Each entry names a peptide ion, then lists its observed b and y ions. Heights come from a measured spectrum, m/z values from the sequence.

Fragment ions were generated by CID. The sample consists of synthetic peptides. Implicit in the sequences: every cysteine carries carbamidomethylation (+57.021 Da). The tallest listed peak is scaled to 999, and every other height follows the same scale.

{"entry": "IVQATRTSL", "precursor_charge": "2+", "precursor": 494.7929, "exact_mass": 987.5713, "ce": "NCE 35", "mz": [213.160, 219.134, 289.169, 320.182, 335.206, 341.218, 385.730, 388.717, 412.255, 429.246, 438.251, 476.283, 513.303, 577.330, 648.367, 669.404, 770.452, 776.426, 857.484, 875.495], "intensity": [385, 104, 1, 94, 10, 339, 39, 939, 172, 287, 135, 363, 49, 289, 595, 162, 160, 999, 108, 29], "ann": ["b2", "y2", "y5²⁺", "y3", "b6²⁺", "b3", "b7²⁺", "y7²⁺", "b4", "b8²⁺", "y8²⁺", "y4", "b5", "y5", "y6", "b6", "b7", "y7", "b8", "y8"]}

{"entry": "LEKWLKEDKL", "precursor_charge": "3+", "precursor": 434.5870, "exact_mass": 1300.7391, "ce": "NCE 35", "mz": [132.102, 186.118, 243.134, 252.637, 260.197, 279.158, 316.684, 335.700, 371.229, 373.226, 375.224, 399.747, 464.269, 466.266, 504.266, 521.782, 530.313, 557.308, 585.830, 594.835, 632.361, 670.392, 745.445, 798.487, 927.530, 931.525, 1042.557, 1059.620], "intensity": [27, 1, 144, 4, 67, 1, 34, 6, 17, 37, 50, 61, 3, 98, 98, 213, 673, 60, 462, 999, 53, 57, 20, 11, 9, 53, 24, 2], "ann": ["y1", "b3²⁺", "b2", "y4²⁺", "y2", "b4²⁺", "y5²⁺", "b5²⁺", "b3", "y6²⁺", "y3", "b6²⁺", "b7²⁺", "y7²⁺", "y4", "b8²⁺", "y8²⁺", "b4", "b9²⁺", "y9²⁺", "y5", "b5", "y6", "b6", "b7", "y7", "b8", "y8"]}

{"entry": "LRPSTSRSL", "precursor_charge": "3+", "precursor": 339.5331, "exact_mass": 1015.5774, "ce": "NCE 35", "mz": [132.102, 135.600, 184.126, 188.121, 219.134, 227.642, 231.637, 270.192, 278.166, 282.161, 321.682, 325.677, 367.245, 374.203, 375.235, 399.733, 443.249, 452.254, 454.277, 462.267, 555.325, 563.315, 642.357, 650.347, 747.400], "intensity": [17, 4, 9, 1, 48, 52, 167, 259, 586, 191, 425, 53, 14, 534, 158, 60, 127, 219, 150, 999, 86, 79, 1, 10, 1], "ann": ["y1", "b2²⁺", "b3²⁺", "y3²⁺", "y2", "b4²⁺", "y4²⁺", "b2", "b5²⁺", "y5²⁺", "b6²⁺", "y6²⁺", "b3", "y7²⁺", "y3", "b7²⁺", "b8²⁺", "y8²⁺", "b4", "y4", "b5", "y5", "b6", "y6", "y7"]}

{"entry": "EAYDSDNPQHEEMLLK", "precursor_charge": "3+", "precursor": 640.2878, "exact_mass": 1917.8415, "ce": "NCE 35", "mz": [201.087, 260.197, 317.186, 364.150, 373.281, 381.707, 450.236, 479.177, 504.321, 562.792, 566.209, 579.228, 619.814, 633.364, 677.327, 681.236, 720.843, 762.407, 773.791, 778.357, 795.279, 830.333, 859.888, 886.875, 892.332, 899.466, 1020.391, 1027.524, 1124.577, 1238.620], "intensity": [9, 9, 7, 6, 13, 10, 90, 5, 16, 738, 1, 2, 324, 6, 590, 9, 999, 10, 3, 914, 4, 2, 364, 4, 1, 4, 2, 1, 1, 1], "ann": ["b2", "y2", "y5²⁺", "b3", "y3", "y6²⁺", "y7²⁺", "b4", "y4", "y9²⁺", "b5", "b10²⁺", "y10²⁺", "y5", "y11²⁺", "b6", "y12²⁺", "y6", "b13²⁺", "y13²⁺", "b7", "b14²⁺", "y14²⁺", "b15²⁺", "b8", "y7", "b9", "y8", "y9", "y10"]}

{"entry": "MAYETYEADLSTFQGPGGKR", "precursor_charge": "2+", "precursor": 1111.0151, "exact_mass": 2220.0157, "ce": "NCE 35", "mz": [360.235, 366.148, 417.257, 495.191, 514.310, 517.773, 571.331, 574.315, 596.238, 667.347, 699.390, 731.868, 759.302, 813.400, 846.458, 888.344, 928.445, 947.506, 959.382, 1009.976, 1034.538, 1045.495, 1074.408, 1147.622, 1187.493, 1262.649, 1274.525, 1333.686, 1375.572, 1462.729, 1522.641, 1625.792, 1650.699, 1707.721, 1726.839, 1855.882, 1861.795, 1918.816], "intensity": [12, 29, 15, 27, 125, 4, 358, 24, 40, 52, 208, 36, 85, 51, 374, 112, 128, 475, 126, 317, 908, 115, 345, 999, 136, 632, 44, 700, 3, 458, 19, 210, 34, 25, 129, 16, 2, 15], "ann": ["y3", "b3", "y4", "b4", "y5", "y10²⁺", "y6", "y11²⁺", "b5", "y13²⁺", "y7", "y14²⁺", "b6", "y15²⁺", "y8", "b7", "y17²⁺", "y9", "b8", "y18²⁺", "y10", "y19²⁺", "b9", "y11", "b10", "y12", "b11", "y13", "b12", "y14", "b13", "y15", "b14", "b15", "y16", "y17", "b17", "b18"]}

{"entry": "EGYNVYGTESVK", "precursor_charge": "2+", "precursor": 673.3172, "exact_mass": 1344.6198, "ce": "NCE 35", "mz": [246.181, 333.213, 350.135, 392.198, 441.732, 462.256, 464.178, 498.753, 563.246, 563.304, 580.285, 608.796, 620.325, 726.309, 783.331, 783.388, 882.457, 884.378, 996.500, 1013.421, 1100.453, 1159.563, 1199.521, 1216.584], "intensity": [6, 37, 13, 1, 1, 50, 20, 11, 169, 169, 38, 8, 442, 47, 999, 999, 120, 12, 91, 13, 4, 9, 9, 1], "ann": ["y2", "y3", "b3", "y7²⁺", "y8²⁺", "y4", "b4", "y9²⁺", "b5", "y5", "y10²⁺", "y11²⁺", "y6", "b6", "b7", "y7", "y8", "b8", "y9", "b9", "b10", "y10", "b11", "y11"]}

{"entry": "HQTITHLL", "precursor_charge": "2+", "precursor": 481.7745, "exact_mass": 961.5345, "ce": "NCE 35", "mz": [242.150, 245.186, 266.125, 291.156, 298.692, 349.216, 359.685, 367.172, 382.245, 413.245, 416.227, 581.304, 596.377, 697.424, 718.363, 825.483, 831.447], "intensity": [3, 113, 78, 2, 8, 10, 916, 26, 39, 17, 999, 50, 42, 199, 224, 103, 41], "ann": ["y4²⁺", "y2", "b2", "b5²⁺", "y5²⁺", "y6²⁺", "b6²⁺", "b3", "y3", "y7²⁺", "b7²⁺", "b5", "y5", "y6", "b6", "y7", "b7"]}

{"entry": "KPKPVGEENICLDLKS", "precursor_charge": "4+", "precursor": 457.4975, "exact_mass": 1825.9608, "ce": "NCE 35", "mz": [151.106, 174.118, 184.129, 203.136, 226.155, 231.632, 234.145, 246.150, 288.174, 304.200, 327.178, 347.229, 354.250, 364.873, 368.189, 368.721, 418.217, 424.731, 433.243, 455.911, 462.256, 481.752, 490.264, 494.254, 531.948, 546.274, 546.806, 550.371, 566.963, 574.647, 575.340, 607.393, 610.795, 626.821, 639.306, 683.363, 735.371, 736.435, 737.366, 740.877, 797.419, 801.414, 848.455, 865.478, 979.521], "intensity": [1, 1, 2, 6, 9, 8, 23, 2, 41, 1, 16, 58, 6, 180, 155, 155, 248, 64, 23, 1, 99, 27, 396, 43, 26, 11, 555, 9, 49, 201, 999, 6, 10, 154, 3, 17, 161, 69, 27, 44, 201, 4, 1, 1, 1], "ann": ["b4³⁺", "y3²⁺", "b5³⁺", "b6³⁺", "b2", "y4²⁺", "y2", "b7³⁺", "y5²⁺", "b6²⁺", "b9³⁺", "y3", "b3", "b10³⁺", "y6²⁺", "b7²⁺", "b11³⁺", "y7²⁺", "b8²⁺", "b12³⁺", "y4", "y8²⁺", "b9²⁺", "b13³⁺", "b14³⁺", "y9²⁺", "b10²⁺", "b5", "y15³⁺", "b15³⁺", "y5", "b6", "y10²⁺", "b11²⁺", "y11²⁺", "b12²⁺", "y6", "b7", "y13²⁺", "b13²⁺", "b14²⁺", "y14²⁺", "y7", "b8", "b9"]}

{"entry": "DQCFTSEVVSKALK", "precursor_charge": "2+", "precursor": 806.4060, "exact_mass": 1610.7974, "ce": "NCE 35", "mz": [244.093, 260.197, 331.234, 404.123, 437.274, 459.329, 531.314, 546.361, 551.192, 604.848, 641.293, 645.429, 652.240, 676.811, 684.863, 733.353, 744.498, 748.893, 868.314, 873.540, 960.572, 967.383, 1061.620, 1066.451, 1153.483, 1208.688, 1281.578, 1352.615, 1368.719, 1465.699], "intensity": [73, 50, 165, 338, 5, 109, 15, 444, 51, 59, 46, 445, 97, 118, 907, 114, 413, 934, 74, 242, 698, 133, 999, 180, 39, 598, 45, 150, 336, 272], "ann": ["b2", "y2", "y3", "b3", "y8²⁺", "y4", "y10²⁺", "y5", "b4", "y11²⁺", "b11²⁺", "y6", "b5", "b12²⁺", "y12²⁺", "b13²⁺", "y7", "y13²⁺", "b7", "y8", "y9", "b8", "y10", "b9", "b10", "y11", "b11", "b12", "y12", "b13"]}